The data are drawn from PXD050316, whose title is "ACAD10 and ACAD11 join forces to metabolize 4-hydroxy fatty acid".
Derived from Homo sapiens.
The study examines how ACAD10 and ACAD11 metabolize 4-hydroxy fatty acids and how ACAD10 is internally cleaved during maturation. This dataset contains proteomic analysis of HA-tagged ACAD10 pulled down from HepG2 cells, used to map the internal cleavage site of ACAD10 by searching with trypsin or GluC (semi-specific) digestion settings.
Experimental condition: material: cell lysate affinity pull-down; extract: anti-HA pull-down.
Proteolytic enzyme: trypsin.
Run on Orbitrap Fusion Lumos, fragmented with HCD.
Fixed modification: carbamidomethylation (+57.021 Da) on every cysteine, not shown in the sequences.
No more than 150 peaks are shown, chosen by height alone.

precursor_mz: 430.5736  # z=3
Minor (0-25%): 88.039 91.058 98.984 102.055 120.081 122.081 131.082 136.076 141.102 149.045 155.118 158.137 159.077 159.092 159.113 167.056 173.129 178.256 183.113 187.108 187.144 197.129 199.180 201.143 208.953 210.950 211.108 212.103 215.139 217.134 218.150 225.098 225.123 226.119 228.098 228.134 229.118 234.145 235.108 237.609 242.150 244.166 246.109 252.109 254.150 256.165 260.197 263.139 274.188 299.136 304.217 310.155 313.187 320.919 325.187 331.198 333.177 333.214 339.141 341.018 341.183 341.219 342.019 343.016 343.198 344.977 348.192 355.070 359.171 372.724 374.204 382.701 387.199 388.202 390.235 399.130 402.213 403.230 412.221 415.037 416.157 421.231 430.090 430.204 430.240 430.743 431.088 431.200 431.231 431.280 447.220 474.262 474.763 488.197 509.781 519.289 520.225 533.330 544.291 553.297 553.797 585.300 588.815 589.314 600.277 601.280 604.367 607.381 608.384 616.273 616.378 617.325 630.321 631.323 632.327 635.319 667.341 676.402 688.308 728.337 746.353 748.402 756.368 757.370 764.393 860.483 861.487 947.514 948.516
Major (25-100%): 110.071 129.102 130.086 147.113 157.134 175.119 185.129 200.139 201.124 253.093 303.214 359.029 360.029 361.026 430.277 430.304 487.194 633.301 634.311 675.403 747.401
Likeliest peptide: LASASLLDTDKR - 99%
PTMs: none | Monoisotopic mass: 1288.6987 Da | Backbone bonds with an ion: 9 of 11 | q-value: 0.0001 | Neutral mass: 1288.699 Da
Explained peaks: Imm-D at 88.039; a(2) at 157.134; a(2) M+1 at 158.137; y(1) at 175.119; b(2) at 185.129; a(3) at 244.166; b(3)-H2O at 254.150; y(2) at 303.214; y(2) M+1 at 304.217; b(4)-H2O at 325.187; b(4) at 343.198; y(6)(2+) at 374.204; b(5)-H2O at 412.221; y(8)(2+) at 474.262; y(8)(2+) M+1 at 474.763; y(9)(2+) at 509.781; y(4) at 519.289; y(10)-H2O(2+) at 544.291; y(10)(2+) at 553.297; y(10)(2+) M+1 at 553.797; y(11)(2+) at 588.815; y(11)(2+) M+1 at 589.314; y(6) at 747.401; y(6) M+1 at 748.402; y(7) at 860.483; y(7) M+1 at 861.487; y(8) at 947.514; y(8) M+1 at 948.516